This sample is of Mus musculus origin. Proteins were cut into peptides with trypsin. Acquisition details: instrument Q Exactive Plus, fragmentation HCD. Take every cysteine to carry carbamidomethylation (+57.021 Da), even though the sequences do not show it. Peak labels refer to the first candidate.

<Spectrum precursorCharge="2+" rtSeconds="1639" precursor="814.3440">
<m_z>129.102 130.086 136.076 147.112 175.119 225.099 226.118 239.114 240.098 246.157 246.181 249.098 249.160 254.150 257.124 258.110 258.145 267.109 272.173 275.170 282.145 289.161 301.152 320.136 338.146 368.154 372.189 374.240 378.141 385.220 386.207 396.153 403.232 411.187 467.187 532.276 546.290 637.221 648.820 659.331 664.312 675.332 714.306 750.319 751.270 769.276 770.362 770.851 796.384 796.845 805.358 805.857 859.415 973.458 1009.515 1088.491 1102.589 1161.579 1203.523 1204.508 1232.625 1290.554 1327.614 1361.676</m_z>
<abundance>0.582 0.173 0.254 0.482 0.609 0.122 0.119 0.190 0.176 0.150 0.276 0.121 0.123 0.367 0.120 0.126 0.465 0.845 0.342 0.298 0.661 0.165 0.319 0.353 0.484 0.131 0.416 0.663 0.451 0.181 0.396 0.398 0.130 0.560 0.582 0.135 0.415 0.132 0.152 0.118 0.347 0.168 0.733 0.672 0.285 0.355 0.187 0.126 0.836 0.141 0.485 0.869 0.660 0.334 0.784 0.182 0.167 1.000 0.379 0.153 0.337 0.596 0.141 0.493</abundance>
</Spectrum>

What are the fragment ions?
[(147.112, "y1 +K"), (246.181, "y2 +V"), (374.240, "y4 +GA"), (546.290, "y6 +GD"), (675.332, "y7 +E"), (859.415, "y9 +PS"), (973.458, "y10 +N"), (1088.491, "y11 +D"), (1203.523, "y12 +D"), (1290.554, "y13 +S"), (714.306, "y14^2 +H"), (338.146, "b3 +EAH"), (769.276, "b7"), (129.102, "y1-H2O"), (130.086, "y1-NH3"), (320.136, "b3-H2O"), (637.221, "b6-H2O"), (751.270, "b7-H2O")]

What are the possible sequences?
EAHSDDNPSEGDGAVK - firm, 99%

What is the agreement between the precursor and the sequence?
Calculated m/z: 814.3452; error: -1.4 ppm.

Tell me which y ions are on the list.
y1, y2, y4, y6, y7, y9, y10, y11, y12, y13 and y14.

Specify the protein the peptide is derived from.
Rho guanine nucleotide exchange factor 12 (Arhgef12, Q8R4H2), residues 1386 to 1401.